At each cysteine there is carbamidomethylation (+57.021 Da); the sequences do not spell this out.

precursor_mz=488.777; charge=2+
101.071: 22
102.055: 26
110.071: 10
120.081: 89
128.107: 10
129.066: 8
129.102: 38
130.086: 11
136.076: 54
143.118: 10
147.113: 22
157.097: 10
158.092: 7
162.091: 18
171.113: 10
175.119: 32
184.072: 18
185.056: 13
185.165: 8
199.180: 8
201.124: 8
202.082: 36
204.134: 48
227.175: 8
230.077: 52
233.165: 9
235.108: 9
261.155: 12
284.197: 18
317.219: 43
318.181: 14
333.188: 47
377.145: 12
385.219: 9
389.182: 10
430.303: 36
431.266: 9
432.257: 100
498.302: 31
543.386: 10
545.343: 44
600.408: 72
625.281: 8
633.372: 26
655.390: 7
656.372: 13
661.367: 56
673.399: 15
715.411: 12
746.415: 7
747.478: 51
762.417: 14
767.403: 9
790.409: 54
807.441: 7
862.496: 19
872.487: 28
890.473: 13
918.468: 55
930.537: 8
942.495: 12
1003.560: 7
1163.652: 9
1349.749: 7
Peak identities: 147.113 is y1, 204.134 is y2, 317.219 is y3, 430.303 is y4, 543.386 is y5, 600.408 is y6, 747.478 is y7, 862.496 is y8, 230.077 is b2, 377.145 is b3, 129.102 is y1-H2O, 130.086 is y1-NH3, 202.082 is a2, 284.197 is GII internal, 318.181 is FGI internal, 431.266 is FGII internal, 120.081 is immonium F
Top hit: NDFGIIIGK [high, 99%]
Theoretical neutral mass: 975.5389 Da; Matched intensity: 39%; Bond coverage: 8 of 8; Neutral mass: 975.539 Da

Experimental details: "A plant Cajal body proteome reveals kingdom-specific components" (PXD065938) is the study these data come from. The specimen is from Nicotiana benthamiana. Proteolysis: trypsin. Fragment peaks have been charge-reduced to 1+ wherever their charge could be determined.